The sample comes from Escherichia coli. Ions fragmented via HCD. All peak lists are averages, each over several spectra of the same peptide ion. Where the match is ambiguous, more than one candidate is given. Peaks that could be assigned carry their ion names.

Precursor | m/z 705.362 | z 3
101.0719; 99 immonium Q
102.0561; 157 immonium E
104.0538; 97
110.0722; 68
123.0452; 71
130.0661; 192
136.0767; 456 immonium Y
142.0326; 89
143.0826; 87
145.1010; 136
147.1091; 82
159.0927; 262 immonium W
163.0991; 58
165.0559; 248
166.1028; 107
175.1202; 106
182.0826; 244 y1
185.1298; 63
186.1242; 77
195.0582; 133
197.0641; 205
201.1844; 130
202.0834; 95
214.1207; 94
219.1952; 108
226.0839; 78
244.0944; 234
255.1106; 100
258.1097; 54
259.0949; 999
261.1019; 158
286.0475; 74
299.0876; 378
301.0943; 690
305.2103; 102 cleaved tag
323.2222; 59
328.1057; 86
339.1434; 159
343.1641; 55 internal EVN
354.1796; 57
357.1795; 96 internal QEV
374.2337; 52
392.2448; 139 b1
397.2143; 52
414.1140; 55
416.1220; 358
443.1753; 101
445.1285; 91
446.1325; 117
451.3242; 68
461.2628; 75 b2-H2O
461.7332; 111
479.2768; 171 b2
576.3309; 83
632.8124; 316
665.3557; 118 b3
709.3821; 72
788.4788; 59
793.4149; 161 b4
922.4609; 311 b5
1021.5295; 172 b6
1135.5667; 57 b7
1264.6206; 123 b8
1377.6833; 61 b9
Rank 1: (itraq8)-SSWQEVNELIAASNVY
Probability correct: 99%
Share of listed intensity explained: 29%
Protein match: Respiratory nitrate reductase 1 alpha chain (narG, P09152)
Order not fixed by the main ion series: I10-V15